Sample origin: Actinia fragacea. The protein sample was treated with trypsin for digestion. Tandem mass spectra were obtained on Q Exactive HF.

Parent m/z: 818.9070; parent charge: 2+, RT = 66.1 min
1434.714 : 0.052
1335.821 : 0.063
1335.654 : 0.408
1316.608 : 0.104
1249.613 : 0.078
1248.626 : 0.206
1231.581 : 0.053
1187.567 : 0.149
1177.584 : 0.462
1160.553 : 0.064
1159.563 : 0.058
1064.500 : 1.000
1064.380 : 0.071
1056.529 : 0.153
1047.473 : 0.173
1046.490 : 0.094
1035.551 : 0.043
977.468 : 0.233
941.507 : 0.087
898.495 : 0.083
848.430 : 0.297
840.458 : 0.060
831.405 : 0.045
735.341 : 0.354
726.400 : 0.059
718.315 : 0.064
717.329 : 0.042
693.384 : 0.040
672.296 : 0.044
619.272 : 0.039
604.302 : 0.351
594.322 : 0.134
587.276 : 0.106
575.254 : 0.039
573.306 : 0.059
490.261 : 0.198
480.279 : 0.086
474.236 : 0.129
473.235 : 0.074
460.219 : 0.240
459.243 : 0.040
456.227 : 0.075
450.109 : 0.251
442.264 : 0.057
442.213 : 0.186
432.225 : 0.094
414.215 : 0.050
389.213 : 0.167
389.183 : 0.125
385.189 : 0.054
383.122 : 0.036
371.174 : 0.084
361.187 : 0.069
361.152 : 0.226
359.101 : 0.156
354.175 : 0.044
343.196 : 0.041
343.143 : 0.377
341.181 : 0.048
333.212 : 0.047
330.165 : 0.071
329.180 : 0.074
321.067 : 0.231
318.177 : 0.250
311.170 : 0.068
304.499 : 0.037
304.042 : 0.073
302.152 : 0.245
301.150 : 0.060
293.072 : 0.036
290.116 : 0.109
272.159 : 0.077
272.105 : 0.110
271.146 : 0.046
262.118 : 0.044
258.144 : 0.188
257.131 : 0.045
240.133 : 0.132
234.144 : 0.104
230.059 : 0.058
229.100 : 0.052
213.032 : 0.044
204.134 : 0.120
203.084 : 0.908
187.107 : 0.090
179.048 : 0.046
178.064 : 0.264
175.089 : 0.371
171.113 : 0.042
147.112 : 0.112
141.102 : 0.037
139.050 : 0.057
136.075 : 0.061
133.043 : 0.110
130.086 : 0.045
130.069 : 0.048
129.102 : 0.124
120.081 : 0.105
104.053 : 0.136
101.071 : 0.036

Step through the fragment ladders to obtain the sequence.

The 2+ precursor at m/z 818.9070 corresponds to a neutral mass of 1635.799 Da.

y series (read from the C-terminus; start 19.018, water plus a proton):
y1 147.112: +128.094 = K
y2 204.134: +57.022 = G
y3 318.177: +114.043 = N
y4 389.213: +71.036 = A
y5 490.261: +101.048 = T
y6 604.302: +114.041 = N
y7 735.341: +131.039 = M
y8 848.430: +113.089 = L/I
y9 977.468: +129.038 = E
y10 1064.500: +87.032 = S
y11 1177.584: +113.084 = L/I
y12 1248.626: +71.042 = A
y13 1335.654: +87.028 = S
y14 1434.714: +99.060 = V
Going from the last y ion to the whole peptide (MH+): 202.09 = perhaps A + M, or T + T (order unknown)

Beginning at a proton (1.007), read the b ions from the N-terminus:
b2 203.084: +202.077 = perhaps A + M, or D + S, or T + T (order unknown)
b3 302.152: +99.068 = V
b4 389.183: +87.031 = S
b5 460.219: +71.036 = A
b6 573.306: +113.087 = L/I

From these steps alone: <202.077>VSALSELMNTANGK. Any L could be I.

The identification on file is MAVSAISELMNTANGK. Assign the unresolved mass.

MA weighs 202.078, for the gap of 202.077.
The peptide's calculated mass is 1635.796 Da.

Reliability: 99%
Peak identities:
M immonium: 104.05
y1-18: 129.10
y1-17: 130.09
y1: 147.11
AV internal: 171.11
a2: 175.09
y2-17: 187.11
b2: 203.08
y2: 204.13
AVS-18 internal: 240.13
AVS internal: 258.14
SAI internal: 272.16
y3-17: 301.15
b3: 302.15
y3: 318.18
AVSA internal: 329.18
ISE internal: 330.17
a4: 361.19
b4-18: 371.17
b4: 389.18
y4: 389.21
a5: 432.23
b5-18: 442.21
b5: 460.22
y5-17: 473.24
y5: 490.26
b6: 573.31
y6-17: 587.28
y6: 604.30
y7-18: 717.33
y7-17: 718.32
y7: 735.34
y8-17: 831.41
y8: 848.43
y9: 977.47
y10-18: 1046.49
y10-17: 1047.47
y10: 1064.50
y11-18: 1159.56
y11-17: 1160.55
y11: 1177.58
y12: 1248.63
y13: 1335.65
y14: 1434.71